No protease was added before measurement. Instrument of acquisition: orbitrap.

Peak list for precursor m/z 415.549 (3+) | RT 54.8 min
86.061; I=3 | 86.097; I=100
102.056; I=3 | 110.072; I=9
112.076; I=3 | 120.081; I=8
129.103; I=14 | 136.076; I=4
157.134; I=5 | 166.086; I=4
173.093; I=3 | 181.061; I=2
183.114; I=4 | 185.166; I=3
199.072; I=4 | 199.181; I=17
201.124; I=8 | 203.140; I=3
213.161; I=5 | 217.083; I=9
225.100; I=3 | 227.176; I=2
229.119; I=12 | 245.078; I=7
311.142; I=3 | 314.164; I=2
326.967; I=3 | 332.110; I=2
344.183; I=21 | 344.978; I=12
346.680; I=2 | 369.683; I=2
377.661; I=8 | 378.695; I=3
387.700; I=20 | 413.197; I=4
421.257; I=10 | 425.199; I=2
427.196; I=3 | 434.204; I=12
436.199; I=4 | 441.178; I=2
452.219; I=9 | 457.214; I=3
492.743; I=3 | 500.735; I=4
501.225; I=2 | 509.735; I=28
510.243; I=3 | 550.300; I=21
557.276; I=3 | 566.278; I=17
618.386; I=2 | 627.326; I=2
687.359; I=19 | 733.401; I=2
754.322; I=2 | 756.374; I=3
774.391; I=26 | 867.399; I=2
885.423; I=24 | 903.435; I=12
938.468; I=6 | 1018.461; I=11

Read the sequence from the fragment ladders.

For the precursor at m/z 415.549 in charge state 3+, the neutral mass is 1243.625 Da.

In the y series, reading runs from the C-terminus and begins at water plus a proton (19.018):
y1 166.086: +147.068 = F
y3 421.257: +255.171 = a gap (could be R + V, in either order)
y4 550.300: +129.043 = E
y5 687.359: +137.059 = H
y6 774.391: +87.032 = S
y7 903.435: +129.044 = E
y8 1018.461: +115.026 = D
Whole peptide (MH+) minus the last y ion: 226.17 = maybe L/I + L/I

That gives (226.17 Da)DESHE(255.171 Da)F; these steps do not settle the rest.

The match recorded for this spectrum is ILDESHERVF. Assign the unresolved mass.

226.17: IL, 226.168 by calculation
255.171: RV, 255.170 by calculation
Whole peptide: calculated 1243.620 Da, measured 1243.625.

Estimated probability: 99%
Peaks accounted for:
166.086  y1
421.257  y3
550.300  y4
687.359  y5
344.183  y5^2
774.391  y6
387.700  y6^2
903.435  y7
452.219  y7^2
1018.461  y8
509.735  y8^2
566.278  y9^2
227.176  b2
756.374  y6-18
378.695  y6-18^2
885.423  y7-18
501.225  y8-17^2
557.276  y9-18^2
199.181  a2
199.072  ES-18 internal
201.124  LD-28 internal
217.083  ES internal
225.100  SH internal
229.119  LD internal
245.078  DE internal
332.110  DES internal
510.243  SHER internal
86.097  immonium L/I
102.056  immonium E
110.072  immonium H
120.081  immonium F